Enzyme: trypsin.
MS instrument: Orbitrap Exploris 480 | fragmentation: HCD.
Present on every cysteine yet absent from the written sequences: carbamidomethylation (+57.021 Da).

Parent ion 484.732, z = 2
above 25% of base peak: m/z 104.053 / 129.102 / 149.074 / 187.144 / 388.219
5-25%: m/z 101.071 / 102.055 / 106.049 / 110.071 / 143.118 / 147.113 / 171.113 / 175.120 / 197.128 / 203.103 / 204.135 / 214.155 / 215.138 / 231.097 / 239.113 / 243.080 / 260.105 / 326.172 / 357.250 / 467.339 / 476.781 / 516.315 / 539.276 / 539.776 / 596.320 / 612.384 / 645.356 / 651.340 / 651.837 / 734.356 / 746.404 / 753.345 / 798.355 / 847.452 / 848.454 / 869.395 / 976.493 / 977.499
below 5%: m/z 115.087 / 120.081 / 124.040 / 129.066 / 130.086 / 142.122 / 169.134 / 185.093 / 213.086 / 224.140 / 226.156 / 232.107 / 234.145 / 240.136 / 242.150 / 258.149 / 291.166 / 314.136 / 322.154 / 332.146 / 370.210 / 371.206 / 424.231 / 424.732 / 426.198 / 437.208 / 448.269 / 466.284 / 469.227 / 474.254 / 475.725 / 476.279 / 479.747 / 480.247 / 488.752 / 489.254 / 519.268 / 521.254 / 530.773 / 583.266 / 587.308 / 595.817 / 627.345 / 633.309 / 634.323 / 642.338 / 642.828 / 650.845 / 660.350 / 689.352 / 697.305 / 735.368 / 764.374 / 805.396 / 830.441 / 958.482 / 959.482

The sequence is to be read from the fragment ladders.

Precursor m/z 484.732, charge 2+, neutral mass 967.449 Da.

y series, read from the C-terminus, beginning at water plus a proton (19.018):
y1 175.120: +156.102 = R
y2 322.154: +147.034 = M(+15.99)
y3 469.227: +147.073 = F
y4 583.266: +114.039 = N
y5 697.305: +114.039 = N
y6 798.355: +101.050 = T
y7 869.395: +71.040 = A
The gap from the last y ion to the whole peptide (MH+) is 99.06, which corresponds to V

It matches VATNNFM[Oxidation]R, which is 967.455 Da by calculation.

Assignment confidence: probable
Fragment annotation:
- imm(M), 104.053
- imm(F), 120.081
- a2, 143.118
- b2, 171.113
- y1, 175.120
- y2, 322.154
- y7-H2O^2, 426.198
- y3, 469.227
- precursor-H2O^2, 475.725
- y4-CH4SO, 519.268
- y4, 583.266
- y5-CH4SO, 633.309
- y5, 697.305
- y6-CH4SO, 734.356
- y6, 798.355
- y7-CH4SO, 805.396
- y7, 869.395
Further peaks fit a co-eluting peptide: MQLTETTEKPSGK/3 at m/z 483.91, with y1 147.113, y2 204.135, b2 260.105, y3 291.166, y4 388.219, y5 516.315, y6 645.356, y7 746.404, y8 847.452, y9 976.493